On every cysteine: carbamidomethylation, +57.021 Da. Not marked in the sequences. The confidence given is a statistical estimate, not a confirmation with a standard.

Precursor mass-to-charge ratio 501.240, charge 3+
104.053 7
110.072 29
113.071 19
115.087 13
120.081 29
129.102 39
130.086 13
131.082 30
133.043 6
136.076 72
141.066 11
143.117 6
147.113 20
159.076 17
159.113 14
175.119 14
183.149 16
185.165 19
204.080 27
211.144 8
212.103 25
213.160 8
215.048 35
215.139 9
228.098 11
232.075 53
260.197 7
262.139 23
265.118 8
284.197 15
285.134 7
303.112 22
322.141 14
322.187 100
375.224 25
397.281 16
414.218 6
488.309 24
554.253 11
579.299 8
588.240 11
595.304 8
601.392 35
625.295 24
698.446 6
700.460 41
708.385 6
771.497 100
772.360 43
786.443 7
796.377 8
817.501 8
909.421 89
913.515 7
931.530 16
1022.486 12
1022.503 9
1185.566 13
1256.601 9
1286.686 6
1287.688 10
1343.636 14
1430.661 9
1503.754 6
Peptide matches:
  ASSAYIHFTSDFR [almost certain]
Modified residues: none | Molecular formula: C68H96N18O21 | Backbone bonds with an ion: 10 of 12 | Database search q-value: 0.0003 | Protein: HMG box domain-containing protein (NEMVEDRAFT_v1g185184, A7S3C7) | Protein's organism: Nematostella vectensis | Neutral mass: 1500.698 Da | Order taken from the database: T9-D11
Fragment assignments: 175.119 -> y1 +R, 322.187 -> y2 +F, 625.295 -> y5 +TSD, 772.360 -> y6 +F, 909.421 -> y7 +H, 1022.503 -> y8 +I, 1185.566 -> y9 +Y, 1256.601 -> y10 +A, 1343.636 -> y11 +S, 1430.661 -> y12 +S, 159.076 -> b2 +AS, 141.066 -> b2-H2O, 228.098 -> b3-H2O, 131.082 -> a2, 322.141 -> internal-SAY, 110.072 -> Imm-H, 120.081 -> Imm-F, 136.076 -> Imm-Y

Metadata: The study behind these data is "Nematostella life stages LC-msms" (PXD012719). Sample from Nematostella vectensis. The protease here was trypsin. The mass spectrometer was Q Exactive. Charge deconvolution was applied to those fragments whose charge was readable.